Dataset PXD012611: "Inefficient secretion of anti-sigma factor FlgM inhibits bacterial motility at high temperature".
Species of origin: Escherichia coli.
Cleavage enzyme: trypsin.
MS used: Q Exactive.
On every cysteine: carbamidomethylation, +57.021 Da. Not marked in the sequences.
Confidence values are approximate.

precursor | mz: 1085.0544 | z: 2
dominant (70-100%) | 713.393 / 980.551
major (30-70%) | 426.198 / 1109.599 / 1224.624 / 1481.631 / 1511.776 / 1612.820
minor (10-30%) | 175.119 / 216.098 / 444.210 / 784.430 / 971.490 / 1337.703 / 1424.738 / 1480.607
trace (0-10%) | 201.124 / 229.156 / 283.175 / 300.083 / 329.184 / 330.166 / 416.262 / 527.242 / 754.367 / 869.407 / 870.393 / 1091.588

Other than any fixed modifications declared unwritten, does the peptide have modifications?
No, nothing to report.

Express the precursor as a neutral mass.
From (m/z − 1.00728) × 2 we get 2168.094 Da.

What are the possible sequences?
  GGTIDITSSIDEPVAPAEGIAR [99%]

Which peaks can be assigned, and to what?
980.551 = y10, 713.393 = y7, 1224.624 = y12, 1612.820 = y16, 426.198 = b5-H2O, 1511.776 = y15, 1109.599 = y11, 784.430 = y8, 444.210 = b5, 1424.738 = y14, 1337.703 = y13, 175.119 = y1, 216.098 = b3, 1091.588 = y11-H2O, 330.166 = internal TID, 329.184 = b4, 416.262 = y4, 201.124 = internal SI

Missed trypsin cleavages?
None.